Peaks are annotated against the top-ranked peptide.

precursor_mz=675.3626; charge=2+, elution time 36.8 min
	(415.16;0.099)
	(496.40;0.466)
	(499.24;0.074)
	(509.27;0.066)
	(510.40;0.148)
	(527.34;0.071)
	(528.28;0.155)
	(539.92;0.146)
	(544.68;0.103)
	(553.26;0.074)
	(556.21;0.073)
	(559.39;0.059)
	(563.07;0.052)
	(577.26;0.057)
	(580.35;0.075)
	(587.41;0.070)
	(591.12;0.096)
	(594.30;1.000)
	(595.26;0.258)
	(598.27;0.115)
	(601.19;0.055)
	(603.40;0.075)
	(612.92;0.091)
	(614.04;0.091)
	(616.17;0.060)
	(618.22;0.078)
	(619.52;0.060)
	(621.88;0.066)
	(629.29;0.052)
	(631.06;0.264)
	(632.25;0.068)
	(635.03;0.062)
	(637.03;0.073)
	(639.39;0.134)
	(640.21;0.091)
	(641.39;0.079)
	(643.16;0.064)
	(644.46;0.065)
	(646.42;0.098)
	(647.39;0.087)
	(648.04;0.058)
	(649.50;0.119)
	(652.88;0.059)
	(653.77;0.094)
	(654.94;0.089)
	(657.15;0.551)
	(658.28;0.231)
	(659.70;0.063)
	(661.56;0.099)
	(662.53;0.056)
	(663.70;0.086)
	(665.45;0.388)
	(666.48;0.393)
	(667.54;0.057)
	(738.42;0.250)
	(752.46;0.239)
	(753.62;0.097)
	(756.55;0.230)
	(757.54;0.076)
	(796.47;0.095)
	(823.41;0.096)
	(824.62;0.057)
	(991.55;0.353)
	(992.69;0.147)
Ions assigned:
m/z 594.30: y(6)
m/z 665.45: y(7) +A
m/z 752.46: y(8) +S
m/z 823.41: y(9) +A
m/z 991.55: y(11) +PA
m/z 496.40: y(11)^2
m/z 539.92: y(12)^2 +S
m/z 527.34: b(6)
m/z 598.27: b(7) +A
m/z 756.55: b(9) +SA
m/z 577.26: y(6)-17
m/z 509.27: b(6)-18
m/z 580.35: b(7)-18
m/z 738.42: b(9)-18
m/z 499.24: a(6)
m/z 666.48: prec-18^2
m/z 595.26: y(6) 13C
m/z 753.62: y(8) 13C
m/z 757.54: b(9) 13C
m/z 992.69: y(11) 13C
Putative peptide: ASLSPAASAPPGPAR (very high)
Mods: none; Elemental formula: C58H96N18O19; Theoretical neutral mass: 1348.7099 Da; Precursor mass error: +0.5 ppm; Intensity explained: 51%; Backbone bonds with an ion: 6 of 14; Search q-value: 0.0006; Protein: E3 ubiquitin-protein ligase RNF10 (Rnf10, Q3U0W6); Position in protein: 58-72; Residues the ladder does not order: A1-L3, P5-A6, P10-R15

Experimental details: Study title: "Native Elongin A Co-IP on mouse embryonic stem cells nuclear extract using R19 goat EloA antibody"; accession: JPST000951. The biological material was derived from Mus musculus. Enzyme: trypsin. The instrument was LTQ Orbitrap Velos, and the fragmentation method was CID. The fragment scans are low resolution (about ±0.5 m/z).